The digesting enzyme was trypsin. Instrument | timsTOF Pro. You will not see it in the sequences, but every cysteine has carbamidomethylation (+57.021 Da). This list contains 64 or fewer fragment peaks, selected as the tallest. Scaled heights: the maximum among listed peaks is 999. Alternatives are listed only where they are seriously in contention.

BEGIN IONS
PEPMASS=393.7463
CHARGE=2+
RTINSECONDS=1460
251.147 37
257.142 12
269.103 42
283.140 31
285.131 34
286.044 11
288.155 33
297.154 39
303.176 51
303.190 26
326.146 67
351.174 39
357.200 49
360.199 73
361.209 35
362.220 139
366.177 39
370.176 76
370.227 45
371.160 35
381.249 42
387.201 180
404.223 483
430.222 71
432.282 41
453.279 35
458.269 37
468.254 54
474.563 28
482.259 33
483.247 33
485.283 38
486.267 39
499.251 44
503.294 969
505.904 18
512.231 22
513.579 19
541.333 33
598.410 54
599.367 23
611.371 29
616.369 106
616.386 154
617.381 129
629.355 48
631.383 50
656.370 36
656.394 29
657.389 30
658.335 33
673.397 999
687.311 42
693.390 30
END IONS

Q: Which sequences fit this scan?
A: LGIVTQR
Confidence: 99%

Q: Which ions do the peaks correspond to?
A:
ion	m/z
y2	303.176
y3-NH3	387.201
y3	404.223
y4-H2O	485.283
y4-NH3	486.267
y4	503.294
y6-NH3	656.370
y6	673.397